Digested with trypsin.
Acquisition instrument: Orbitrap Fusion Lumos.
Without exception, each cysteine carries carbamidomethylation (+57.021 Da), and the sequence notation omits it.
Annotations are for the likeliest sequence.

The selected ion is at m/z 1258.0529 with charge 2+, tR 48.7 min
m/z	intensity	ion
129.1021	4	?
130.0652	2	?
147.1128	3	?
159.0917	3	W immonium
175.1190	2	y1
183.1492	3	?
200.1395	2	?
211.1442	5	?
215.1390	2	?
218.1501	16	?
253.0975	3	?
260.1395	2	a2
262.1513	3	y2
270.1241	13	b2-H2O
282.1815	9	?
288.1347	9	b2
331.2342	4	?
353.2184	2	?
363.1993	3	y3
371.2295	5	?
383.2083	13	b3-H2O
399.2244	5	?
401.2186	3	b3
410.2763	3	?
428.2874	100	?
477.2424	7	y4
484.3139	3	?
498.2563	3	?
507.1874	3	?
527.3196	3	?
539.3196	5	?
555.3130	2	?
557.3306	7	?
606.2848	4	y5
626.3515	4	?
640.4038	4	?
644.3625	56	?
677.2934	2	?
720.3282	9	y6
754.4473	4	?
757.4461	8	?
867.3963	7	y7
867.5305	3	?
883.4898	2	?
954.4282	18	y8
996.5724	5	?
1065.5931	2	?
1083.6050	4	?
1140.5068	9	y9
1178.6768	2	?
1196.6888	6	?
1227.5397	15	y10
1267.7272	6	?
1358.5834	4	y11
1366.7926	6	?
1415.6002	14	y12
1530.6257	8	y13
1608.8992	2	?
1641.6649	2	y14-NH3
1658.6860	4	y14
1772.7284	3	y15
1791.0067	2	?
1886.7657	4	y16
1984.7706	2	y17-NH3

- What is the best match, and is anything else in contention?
  WTIIDNNQDGMSWSFNENTSR - 99%

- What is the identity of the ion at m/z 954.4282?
  The signal at m/z 954.4282 corresponds to y8, namely the last 8 residues (SFNENTSR), charge 1+.